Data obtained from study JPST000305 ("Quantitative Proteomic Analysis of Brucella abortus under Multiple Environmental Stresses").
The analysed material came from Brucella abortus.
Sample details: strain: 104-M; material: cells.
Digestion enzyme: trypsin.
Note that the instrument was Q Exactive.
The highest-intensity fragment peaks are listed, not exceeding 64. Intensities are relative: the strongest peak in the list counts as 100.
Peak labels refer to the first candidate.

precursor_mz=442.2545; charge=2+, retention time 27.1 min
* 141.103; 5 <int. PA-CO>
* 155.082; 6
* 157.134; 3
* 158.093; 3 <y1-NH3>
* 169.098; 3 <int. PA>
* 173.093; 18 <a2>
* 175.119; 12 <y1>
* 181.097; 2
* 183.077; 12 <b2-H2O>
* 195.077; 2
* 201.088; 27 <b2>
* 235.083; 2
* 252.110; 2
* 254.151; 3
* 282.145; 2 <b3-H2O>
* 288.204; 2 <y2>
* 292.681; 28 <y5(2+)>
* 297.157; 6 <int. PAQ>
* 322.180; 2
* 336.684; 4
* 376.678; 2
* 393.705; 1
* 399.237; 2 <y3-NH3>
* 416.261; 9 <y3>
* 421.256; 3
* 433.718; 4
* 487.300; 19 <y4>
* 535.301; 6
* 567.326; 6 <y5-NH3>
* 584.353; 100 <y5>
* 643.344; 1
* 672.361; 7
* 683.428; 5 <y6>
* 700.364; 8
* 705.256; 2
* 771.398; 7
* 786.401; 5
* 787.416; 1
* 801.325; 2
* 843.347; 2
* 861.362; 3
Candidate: EAVPAQLR
Posterior probability: 99%
Mods: none | Elemental formula: C38H66N12O12 | Calculated mass: 882.4923 Da | Mass error: +2.4 ppm | Protein: Iron compound ABC transporter, periplasmic iron compound-binding protein, hypothetical (BruAb2_0530, Q578I6) | Location: 104-111 | Precursor neutral mass: 882.494 Da